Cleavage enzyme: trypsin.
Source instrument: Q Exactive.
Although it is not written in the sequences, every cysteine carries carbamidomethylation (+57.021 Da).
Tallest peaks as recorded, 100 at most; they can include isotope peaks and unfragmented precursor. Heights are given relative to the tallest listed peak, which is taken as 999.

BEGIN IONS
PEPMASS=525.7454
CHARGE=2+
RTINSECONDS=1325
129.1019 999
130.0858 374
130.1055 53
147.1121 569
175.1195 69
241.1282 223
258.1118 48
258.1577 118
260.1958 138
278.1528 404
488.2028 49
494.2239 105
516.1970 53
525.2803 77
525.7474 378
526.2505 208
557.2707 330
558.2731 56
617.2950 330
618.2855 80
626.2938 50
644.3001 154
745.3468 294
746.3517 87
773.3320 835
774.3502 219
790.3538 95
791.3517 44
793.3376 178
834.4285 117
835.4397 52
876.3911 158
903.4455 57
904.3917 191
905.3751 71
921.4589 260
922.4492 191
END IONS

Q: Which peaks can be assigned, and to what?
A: 129.1019 [y1-18]; 130.0858 [y1-17]; 130.1055 [y1-18 isotope]; 147.1121 [y1]; 241.1282 [b2-17]; 258.1577 [b2]; 278.1528 [y2]; 494.2239 [y4]; 525.7474 [parent^2]; 526.2505 [parent^2 isotope]; 557.2707 [b5]; 558.2731 [b5 isotope]; 626.2938 [b6-18]; 644.3001 [b6]; 745.3468 [a7]; 746.3517 [a7 isotope]; 773.3320 [b7]; 793.3376 [y7]; 876.3911 [a8]; 904.3917 [b8]

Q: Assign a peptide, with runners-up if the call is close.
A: TRPSDSEMK
Match confidence: firm
Other contenders: none in contention

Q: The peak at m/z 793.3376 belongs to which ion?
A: The peak at m/z 793.3376 comes from y7, that is, the last 7 residues (PSDSEMK), charge 1+.

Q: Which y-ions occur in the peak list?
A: y1, y2, y4 and y7.